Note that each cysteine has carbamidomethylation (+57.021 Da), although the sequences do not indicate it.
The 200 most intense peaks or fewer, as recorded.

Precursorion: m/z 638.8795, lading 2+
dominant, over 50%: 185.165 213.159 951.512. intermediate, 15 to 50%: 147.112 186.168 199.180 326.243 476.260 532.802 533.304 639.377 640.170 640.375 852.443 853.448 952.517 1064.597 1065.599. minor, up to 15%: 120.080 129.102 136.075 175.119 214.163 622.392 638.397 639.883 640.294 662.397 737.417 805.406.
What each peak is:
m/z 120.080: imm F
m/z 129.102: y1-H2O
m/z 147.112: y1
m/z 185.165: a2
m/z 186.168: a2 13C
m/z 213.159: b2
m/z 214.163: b2 13C
m/z 326.243: b3
m/z 476.260: y8(2+)
m/z 532.802: y9(2+)
m/z 622.392: y5
m/z 737.417: y6
m/z 852.443: y7
m/z 853.448: y7 13C
m/z 951.512: y8
m/z 952.517: y8 13C
m/z 1064.597: y9
m/z 1065.599: y9 13C
Possible sequences:
1. VLIVDDKFSLK (99%)
Mods: none; Precursor mass error: +0.5 ppm; Intensity explained: 74%; Backbone bonds with an ion: 6 of 10; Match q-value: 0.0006; Neutral mass: 1275.744 Da

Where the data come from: Sample conditions: material: biological traces on historical clothing; extract: SDS-PAGE single band, trypsin digest. The protease used was trypsin. The spectra were recorded on Orbitrap Astral.